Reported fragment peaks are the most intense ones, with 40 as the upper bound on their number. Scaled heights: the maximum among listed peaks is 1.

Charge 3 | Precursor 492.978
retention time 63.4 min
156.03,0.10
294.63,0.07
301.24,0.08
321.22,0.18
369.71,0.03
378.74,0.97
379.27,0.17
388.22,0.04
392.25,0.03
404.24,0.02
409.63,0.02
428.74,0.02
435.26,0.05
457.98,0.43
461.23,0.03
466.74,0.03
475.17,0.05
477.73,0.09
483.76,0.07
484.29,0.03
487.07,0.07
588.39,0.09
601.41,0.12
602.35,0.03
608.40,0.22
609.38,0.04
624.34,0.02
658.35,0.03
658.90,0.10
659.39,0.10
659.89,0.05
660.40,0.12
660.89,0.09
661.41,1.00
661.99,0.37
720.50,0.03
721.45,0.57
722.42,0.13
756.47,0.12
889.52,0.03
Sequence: [TMTpro]-VGFLPAK[TMTpro]H
Conf.: 99%
Elemental formula: C58[13C]14H115N13[15N]4O15; Theoretical neutral mass: 1475.9110 Da; Bond coverage: 7 of 7; Source protein: Tryptophan--tRNA ligase (trpS, A0A291QEG7); Residues: 330-337; Protein's organism: Streptomyces formicae; Precursor neutral mass: 1475.912 Da
Fragment annotation:
| m/z | ion |
|---|---|
| 156.03 | y1 |
| 294.63 | y2++ |
| 378.74 | y4++ |
| 404.24 | b1 |
| 435.26 | y5++ |
| 461.23 | b2 |
| 487.07 | precursor-H2O+++ |
| 588.39 | y2 |
| 608.40 | b3 |
| 609.38 | b3 isotope |
| 659.39 | y3 |
| 661.41 | b7++ |
| 721.45 | b4 |
| 722.42 | b4 isotope |
| 756.47 | y4 |
| 889.52 | b6 |

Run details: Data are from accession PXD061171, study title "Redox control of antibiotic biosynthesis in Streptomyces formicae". In terms of species, the sample is from Streptomyces formicae. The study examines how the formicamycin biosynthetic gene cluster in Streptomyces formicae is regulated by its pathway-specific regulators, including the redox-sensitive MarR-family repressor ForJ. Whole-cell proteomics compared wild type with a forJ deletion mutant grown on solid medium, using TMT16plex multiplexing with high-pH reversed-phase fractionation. Sample conditions: material: whole-cell biomass; medium: SFM agar; time: 5 days growth. Protease used: trypsin. For these measurements the instrument was Orbitrap Eclipse and fragmentation was done by CID. MS2 resolution: low (0.5 m/z tolerance).